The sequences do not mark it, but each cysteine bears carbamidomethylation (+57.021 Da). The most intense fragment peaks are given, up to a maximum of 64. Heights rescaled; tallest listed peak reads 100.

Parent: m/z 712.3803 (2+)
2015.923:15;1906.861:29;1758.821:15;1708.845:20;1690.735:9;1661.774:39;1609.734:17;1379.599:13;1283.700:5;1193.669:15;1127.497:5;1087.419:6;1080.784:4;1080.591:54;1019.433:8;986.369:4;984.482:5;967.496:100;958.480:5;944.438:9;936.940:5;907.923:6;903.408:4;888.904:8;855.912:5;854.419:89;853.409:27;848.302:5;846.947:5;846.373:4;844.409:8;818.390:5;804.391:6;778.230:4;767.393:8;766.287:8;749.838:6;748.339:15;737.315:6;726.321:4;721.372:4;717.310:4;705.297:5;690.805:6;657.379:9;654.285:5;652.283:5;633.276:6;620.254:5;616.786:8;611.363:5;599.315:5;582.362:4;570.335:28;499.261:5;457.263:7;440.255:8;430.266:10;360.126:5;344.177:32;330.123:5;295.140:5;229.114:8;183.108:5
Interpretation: TELLISLEQYSK (confidence 90%)
Mods: none
Calculated mass: 1422.7606 Da
Precursor error: -10.2 ppm
Protein match: HMG box domain-containing protein (PDIGIT_LOCUS12421, A0A9W4UPV2)
Order taken from the database: T1-E2, L7-K12
Ion assignments: {"967.50": "y8", "854.42": "y7", "1080.59": "y9", "344.18": "b3", "570.34": "b5", "1193.67": "y10", "657.38": "b6", "767.39": "y6", "457.26": "b4"}

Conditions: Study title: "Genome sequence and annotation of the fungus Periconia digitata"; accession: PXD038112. Sample organism: Periconia digitata. Sample conditions: strain: Y3 (CNCM I-4278); material: mycelium. Peptides were produced with trypsin as the protease. Recorded on timsTOF Pro.